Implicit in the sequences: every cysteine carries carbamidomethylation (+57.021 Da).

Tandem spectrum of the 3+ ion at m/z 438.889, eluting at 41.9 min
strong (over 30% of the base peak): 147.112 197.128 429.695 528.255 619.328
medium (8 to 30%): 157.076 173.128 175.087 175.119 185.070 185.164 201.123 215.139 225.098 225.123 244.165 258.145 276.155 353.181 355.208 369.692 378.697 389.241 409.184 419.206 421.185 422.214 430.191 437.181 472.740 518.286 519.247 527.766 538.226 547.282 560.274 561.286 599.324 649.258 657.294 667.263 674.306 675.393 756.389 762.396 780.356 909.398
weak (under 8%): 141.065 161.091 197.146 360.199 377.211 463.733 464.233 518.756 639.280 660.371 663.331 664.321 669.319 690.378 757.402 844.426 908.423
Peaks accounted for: 147.112: y1, 215.139: a2, 225.123: b2-H2O, 258.145: y2-H2O, 276.155: y2, 353.181: b3-H2O, 369.692: y6-H2O++, 378.697: y6++, 389.241: y3, 422.214: y7++, 463.733: y8-H2O++, 464.233: y8-NH3++, 472.740: y8++, 518.286: y4, 527.766: y9-H2O++, 528.255: y9-NH3++, 619.328: y5, 756.389: y6, 780.356: b7-NH3, 908.423: b8-H2O, 909.398: b8-NH3
Peptide candidates:
- ELQTSHTELEK (confidence 99%)
Mods: none | Elemental formula: C55H91N15O22 | Calculated mass: 1313.6463 Da | Share of listed intensity explained: 37% | Bonds covered: 8 of 10 | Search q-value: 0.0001 | Organism: Bdellovibrio bacteriovorus | Precursor neutral mass: 1313.645 Da | Order not fixed by the main ion series: E1-Q3

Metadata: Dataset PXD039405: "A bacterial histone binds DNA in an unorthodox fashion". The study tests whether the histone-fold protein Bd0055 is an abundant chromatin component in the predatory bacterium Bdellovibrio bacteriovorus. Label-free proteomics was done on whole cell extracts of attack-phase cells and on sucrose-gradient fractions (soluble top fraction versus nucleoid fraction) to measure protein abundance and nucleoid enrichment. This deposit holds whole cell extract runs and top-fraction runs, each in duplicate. Experimental condition: organism: Bdellovibrio bacteriovorus; material: cells; extract: whole cell extract; method: Q Exactive, HCD, 120 min gradient. Digestion was done with trypsin. The peptide ions were fragmented by HCD.